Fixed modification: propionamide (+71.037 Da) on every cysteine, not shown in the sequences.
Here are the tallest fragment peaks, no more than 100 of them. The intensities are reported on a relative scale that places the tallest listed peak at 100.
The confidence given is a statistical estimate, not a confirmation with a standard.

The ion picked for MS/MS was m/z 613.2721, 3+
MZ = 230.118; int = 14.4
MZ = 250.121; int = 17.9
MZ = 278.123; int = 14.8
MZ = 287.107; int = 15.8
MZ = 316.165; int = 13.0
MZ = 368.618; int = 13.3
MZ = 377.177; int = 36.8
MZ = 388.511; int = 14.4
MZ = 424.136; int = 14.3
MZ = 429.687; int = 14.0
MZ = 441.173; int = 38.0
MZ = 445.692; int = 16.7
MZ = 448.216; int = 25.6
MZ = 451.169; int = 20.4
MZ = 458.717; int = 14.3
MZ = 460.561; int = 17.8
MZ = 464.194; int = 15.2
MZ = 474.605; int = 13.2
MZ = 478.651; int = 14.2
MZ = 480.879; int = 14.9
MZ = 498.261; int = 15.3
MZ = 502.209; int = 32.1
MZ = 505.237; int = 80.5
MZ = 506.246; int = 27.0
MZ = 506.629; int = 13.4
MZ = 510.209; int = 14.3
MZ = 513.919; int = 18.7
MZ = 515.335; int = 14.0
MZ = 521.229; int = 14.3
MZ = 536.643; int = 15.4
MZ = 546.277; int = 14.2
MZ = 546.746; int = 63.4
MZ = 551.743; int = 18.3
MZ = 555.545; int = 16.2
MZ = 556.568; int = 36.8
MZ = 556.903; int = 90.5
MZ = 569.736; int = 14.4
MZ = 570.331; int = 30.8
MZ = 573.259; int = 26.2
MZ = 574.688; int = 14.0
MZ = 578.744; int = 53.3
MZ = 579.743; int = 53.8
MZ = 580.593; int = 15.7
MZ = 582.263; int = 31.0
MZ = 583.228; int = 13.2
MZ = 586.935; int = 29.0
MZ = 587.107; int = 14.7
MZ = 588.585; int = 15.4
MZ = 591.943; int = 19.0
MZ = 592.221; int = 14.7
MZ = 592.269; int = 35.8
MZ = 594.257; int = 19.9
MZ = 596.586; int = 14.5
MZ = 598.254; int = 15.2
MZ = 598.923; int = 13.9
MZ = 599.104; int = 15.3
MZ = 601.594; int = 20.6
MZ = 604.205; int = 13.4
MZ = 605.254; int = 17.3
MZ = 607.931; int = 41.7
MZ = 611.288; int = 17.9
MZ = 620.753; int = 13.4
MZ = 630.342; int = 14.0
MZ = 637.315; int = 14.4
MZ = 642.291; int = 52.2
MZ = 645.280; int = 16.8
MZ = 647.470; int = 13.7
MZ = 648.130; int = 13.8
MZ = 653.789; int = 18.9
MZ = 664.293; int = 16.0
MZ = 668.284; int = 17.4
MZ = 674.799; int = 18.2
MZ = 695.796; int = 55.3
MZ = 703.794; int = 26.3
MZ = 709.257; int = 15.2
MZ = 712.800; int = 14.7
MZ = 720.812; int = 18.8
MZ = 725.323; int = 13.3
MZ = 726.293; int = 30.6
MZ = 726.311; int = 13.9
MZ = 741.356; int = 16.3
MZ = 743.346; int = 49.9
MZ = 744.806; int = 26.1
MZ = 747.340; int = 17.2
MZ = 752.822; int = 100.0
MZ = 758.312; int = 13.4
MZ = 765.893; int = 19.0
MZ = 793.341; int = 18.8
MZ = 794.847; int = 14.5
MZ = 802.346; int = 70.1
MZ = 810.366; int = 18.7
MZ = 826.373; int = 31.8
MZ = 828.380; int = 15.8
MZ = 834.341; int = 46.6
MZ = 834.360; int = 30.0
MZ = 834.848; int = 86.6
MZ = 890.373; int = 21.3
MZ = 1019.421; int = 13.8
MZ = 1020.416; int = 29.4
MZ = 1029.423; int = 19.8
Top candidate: GLYNYAHEM[Oxidation]THGASDR - very high, 99%
Molecular formula: C77H112N24O27S; Theoretical neutral mass: 1836.7849 Da; Share of listed intensity explained: 43%; Bonds covered: 12 of 15; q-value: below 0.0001; From protein: Nck-associated protein 1 (NCKAP1, Q9Y2A7); Neutral mass: 1836.794 Da; Cleavage: one end was not made by the enzyme; Residues whose order the peaks leave open: G1-L2, S14-R16
Fragment assignments: 752.822 (y13++) | 834.848 (y14++ isotope) | 505.237 (y5+) | 802.346 (b7-NH3+) | 546.746 (y10-CH4SO++) | 695.796 (b12++) | 578.744 (y10++) | 642.291 (y6+) | 743.346 (y7+) | 834.341 (y14++) | 441.173 (internal-YNY) | 377.177 (y3+) | 556.568 (y14+++) | 502.209 (y13+++) | 826.373 (y8-CH4SO+) | 448.216 (b4+) | 890.373 (y8+) | 594.257 (b5-NH3+) | 720.812 (y13-CH4SO++) | 611.288 (b5+) | 605.254 (y11-H2O++) | 445.692 (y8++) | 569.736 (y10-H2O++) | 510.209 (y9++) | 726.311 (y7-NH3+) | 1019.421 (y9+) | 725.323 (y7-H2O+) | 316.165 (b3-H2O+)

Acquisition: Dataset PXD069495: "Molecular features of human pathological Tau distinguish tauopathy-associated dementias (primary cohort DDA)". organism=Homo sapiens. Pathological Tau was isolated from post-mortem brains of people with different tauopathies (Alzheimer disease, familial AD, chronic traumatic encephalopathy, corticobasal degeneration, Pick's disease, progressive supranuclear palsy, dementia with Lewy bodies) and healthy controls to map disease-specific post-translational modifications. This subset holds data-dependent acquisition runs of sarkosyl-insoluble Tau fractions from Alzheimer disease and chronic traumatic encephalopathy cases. The sample: material: cerebral cortex; clinical group: chronic traumatic encephalopathy; extract: sarkosyl-insoluble fraction. The protease here was trypsin. Instrument | timsTOF Pro.